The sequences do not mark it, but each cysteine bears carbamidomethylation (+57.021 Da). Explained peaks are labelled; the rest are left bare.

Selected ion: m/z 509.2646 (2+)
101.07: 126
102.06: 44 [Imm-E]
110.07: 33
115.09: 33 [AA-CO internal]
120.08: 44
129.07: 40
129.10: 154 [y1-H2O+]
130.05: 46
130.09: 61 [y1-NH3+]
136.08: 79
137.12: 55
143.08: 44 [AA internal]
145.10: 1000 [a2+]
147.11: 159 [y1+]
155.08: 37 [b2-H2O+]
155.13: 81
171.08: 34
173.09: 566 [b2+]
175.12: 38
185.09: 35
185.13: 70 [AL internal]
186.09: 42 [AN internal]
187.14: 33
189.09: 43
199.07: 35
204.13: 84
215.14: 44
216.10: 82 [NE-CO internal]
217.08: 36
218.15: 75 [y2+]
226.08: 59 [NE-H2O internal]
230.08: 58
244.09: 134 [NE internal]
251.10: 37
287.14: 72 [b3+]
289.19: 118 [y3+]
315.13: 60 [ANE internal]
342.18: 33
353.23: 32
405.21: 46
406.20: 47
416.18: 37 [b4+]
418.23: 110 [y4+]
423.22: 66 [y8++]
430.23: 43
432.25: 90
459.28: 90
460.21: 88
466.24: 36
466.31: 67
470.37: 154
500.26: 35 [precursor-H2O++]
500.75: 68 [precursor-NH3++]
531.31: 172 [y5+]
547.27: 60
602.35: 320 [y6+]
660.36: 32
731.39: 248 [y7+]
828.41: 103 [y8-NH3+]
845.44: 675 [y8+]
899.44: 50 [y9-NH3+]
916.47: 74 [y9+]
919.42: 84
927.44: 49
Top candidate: TANEALEAAK, probability 99%
Modified residues: none
Intensity explained: 71%
Protein: Succinate--CoA ligase [GDP-forming] subunit beta, mitochondrial (SUCLG2, Q96I99)
Taxon: Homo sapiens
Precursor neutral mass: 1016.515 Da
Residues the ladder does not order: none

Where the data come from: The sample was taken from Homo sapiens. How were the ions fragmented? By HCD.